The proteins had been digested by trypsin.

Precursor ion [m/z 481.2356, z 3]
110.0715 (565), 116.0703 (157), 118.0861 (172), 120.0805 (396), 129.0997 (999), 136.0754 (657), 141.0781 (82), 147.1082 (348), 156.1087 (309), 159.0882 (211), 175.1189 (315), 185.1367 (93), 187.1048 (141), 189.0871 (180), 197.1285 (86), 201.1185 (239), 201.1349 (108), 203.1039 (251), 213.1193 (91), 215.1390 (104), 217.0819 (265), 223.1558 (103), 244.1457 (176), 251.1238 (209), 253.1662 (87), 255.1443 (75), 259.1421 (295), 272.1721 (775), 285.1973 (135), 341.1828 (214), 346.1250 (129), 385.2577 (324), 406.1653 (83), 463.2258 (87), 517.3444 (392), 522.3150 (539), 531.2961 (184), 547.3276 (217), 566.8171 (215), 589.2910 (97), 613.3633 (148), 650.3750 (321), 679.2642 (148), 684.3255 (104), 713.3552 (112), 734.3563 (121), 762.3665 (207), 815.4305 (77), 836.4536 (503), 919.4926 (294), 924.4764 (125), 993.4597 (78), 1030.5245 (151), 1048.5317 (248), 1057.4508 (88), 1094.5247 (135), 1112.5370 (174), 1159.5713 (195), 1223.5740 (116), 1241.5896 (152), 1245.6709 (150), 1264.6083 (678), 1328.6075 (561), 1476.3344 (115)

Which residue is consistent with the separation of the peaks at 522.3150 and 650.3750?
A gap of 128.0600 fits glutamine (Q), residue mass 128.0586.

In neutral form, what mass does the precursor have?
1440.685 Da [(m/z − 1.00728) × 3].

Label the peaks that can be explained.
y1 175.1189 | y2 272.1721 | y3 385.2577 | y4 522.3150 | y5 650.3750 | y6 836.4536 | y8 1112.5370 | y9 1241.5896 | y10 1328.6075 | b8 1057.4508 | y2-NH3 255.1443 | y7-CH4SO 919.4926 | y8-CH4SO 1048.5317 | y8-H2O 1094.5247 | y9-H2O 1223.5740 | y10-CH4SO 1264.6083 | internal SEE 346.1250 | Imm-H 110.0715

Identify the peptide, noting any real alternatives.
ISEEM[Oxidation]WQHLPR (prob. 0.99)

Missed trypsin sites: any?
It has none.